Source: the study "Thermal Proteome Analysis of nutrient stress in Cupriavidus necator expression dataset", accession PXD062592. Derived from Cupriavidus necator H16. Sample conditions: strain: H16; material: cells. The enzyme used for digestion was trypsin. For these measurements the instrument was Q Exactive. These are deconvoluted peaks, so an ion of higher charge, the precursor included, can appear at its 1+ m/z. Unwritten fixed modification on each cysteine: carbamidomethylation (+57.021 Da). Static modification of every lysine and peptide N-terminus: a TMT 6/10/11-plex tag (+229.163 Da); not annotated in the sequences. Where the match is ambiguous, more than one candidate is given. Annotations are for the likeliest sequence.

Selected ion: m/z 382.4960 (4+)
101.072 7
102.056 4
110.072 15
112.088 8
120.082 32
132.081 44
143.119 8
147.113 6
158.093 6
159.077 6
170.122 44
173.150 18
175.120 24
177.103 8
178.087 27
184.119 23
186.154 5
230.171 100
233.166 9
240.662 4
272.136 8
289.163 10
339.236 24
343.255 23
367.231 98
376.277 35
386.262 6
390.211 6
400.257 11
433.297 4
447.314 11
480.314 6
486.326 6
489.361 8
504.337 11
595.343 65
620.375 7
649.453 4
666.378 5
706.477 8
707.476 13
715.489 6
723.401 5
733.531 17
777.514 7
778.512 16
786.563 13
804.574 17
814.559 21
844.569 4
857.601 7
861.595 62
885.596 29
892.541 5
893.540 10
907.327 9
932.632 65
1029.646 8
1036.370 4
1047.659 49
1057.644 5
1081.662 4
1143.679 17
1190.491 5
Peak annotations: 230.171: intact tag | 367.231: b1 | 932.632: y5 | 595.343: b3 | 861.595: y4 | 1047.659: y6 | 376.277: y1 | 339.236: a1 | 184.119: b1++ | 733.531: y2 | 804.574: y3 | 110.072: imm. H | 786.563: y3-H2O | 1029.646: y6-H2O | 486.326: GAK internal | 480.314: b2 | 723.401: b5 | 666.378: b4 | 240.662: b2++ | 844.569: y4-NH3
Best candidate: HLDAGAKK
Probability correct: 0.99
Alternatives: none close
PTMs: only the fixed ones
Calculated mass: 1525.9549 Da
Precursor mass error: -0.0 ppm
Matched intensity: 54%
Cleavages seen: 7 of 7
Taxon: Cupriavidus necator
Order taken from the database: none